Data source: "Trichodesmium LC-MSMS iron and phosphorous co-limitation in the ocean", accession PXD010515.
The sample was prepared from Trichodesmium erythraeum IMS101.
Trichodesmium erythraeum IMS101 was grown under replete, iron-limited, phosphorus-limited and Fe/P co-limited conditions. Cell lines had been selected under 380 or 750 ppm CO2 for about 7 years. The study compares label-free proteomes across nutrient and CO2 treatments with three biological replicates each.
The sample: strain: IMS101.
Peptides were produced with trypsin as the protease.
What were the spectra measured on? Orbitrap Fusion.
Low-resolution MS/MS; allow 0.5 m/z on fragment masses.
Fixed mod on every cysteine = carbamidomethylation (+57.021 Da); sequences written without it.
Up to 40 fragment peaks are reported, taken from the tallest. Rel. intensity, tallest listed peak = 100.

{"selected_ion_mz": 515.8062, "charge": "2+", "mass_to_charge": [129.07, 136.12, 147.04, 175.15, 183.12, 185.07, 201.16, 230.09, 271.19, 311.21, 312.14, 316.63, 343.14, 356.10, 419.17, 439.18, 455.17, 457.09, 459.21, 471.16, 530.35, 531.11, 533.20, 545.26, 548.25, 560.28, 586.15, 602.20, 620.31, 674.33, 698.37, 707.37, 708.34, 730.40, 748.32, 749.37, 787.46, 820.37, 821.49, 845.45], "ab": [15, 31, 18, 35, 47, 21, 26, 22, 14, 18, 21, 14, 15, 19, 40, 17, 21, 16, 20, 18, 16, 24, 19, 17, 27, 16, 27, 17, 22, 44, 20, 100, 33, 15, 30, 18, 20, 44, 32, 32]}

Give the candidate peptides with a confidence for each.
LPLSFLANR (very strong)

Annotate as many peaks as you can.
175.15 → y1
620.31 → y5
707.37 → y6
820.37 → y7
459.21 → y8^2+
271.19 → y2-18
343.14 → y3-17
183.12 → a2
708.34 → y6 M+1

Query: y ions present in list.
y1, y5, y6, y7 and y8.

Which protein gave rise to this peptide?
Cobalt ABC transporter, inner membrane subunit CbiQ (Tery_2781, Q110W2), residues 59 to 67.

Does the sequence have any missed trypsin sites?
Missed cleavages: none.

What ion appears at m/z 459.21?
At m/z 459.21: y8^2+, corresponding to the last 8 residues (PLSFLANR), charge 2+.